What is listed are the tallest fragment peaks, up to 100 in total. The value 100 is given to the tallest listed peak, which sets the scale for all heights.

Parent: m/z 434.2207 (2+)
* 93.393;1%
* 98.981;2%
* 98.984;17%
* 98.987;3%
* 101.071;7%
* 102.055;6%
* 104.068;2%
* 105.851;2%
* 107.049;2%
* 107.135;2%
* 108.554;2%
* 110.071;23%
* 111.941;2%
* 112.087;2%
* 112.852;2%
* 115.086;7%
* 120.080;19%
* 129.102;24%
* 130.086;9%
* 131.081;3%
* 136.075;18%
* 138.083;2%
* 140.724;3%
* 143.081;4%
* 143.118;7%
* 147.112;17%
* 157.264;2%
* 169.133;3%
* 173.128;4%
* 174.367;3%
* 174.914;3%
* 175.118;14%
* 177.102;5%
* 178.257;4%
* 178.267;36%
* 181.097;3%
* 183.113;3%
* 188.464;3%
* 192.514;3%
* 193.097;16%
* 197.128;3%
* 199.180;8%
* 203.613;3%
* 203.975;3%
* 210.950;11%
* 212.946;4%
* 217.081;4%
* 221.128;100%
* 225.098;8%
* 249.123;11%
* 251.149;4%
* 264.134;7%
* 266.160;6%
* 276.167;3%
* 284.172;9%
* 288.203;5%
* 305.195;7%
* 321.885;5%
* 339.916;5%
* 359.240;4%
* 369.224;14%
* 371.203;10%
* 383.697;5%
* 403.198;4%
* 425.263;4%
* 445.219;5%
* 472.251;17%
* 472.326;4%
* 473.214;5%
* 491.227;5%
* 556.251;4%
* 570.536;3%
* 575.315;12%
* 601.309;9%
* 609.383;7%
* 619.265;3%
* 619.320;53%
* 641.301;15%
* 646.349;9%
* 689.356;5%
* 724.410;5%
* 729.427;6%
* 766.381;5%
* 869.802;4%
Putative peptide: TFFTSHK
Posterior probability: 0.99
Lower-ranked matches: -
Calculated mass: 866.4287 Da
Matched intensity: 46%
Protein: CKLF like MARVEL transmembrane domain containing 5 (CMTM5, A0A2I3LVV0)
Location: 28-34
Precursor neutral mass: 866.427 Da
Peak annotations:
110.07 → imm. H
120.08 → imm. F
129.10 → y1-H2O
130.09 → y1-NH3
147.11 → y1
221.13 → a2
225.10 → int. SH
249.12 → b2
266.16 → y2-H2O
284.17 → y2
371.20 → y3
383.70 → y6++
472.25 → y4
473.21 → int. FTSH
601.31 → y5-H2O
619.32 → y5
766.38 → y6

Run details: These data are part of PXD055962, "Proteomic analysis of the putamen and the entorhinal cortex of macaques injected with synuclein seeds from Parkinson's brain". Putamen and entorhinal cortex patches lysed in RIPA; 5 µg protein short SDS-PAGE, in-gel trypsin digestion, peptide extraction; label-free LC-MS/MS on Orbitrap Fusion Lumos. Experimental condition: organism: Papio (baboon). The digesting enzyme was trypsin. Spectra were recorded on Orbitrap Fusion Lumos using HCD fragmentation.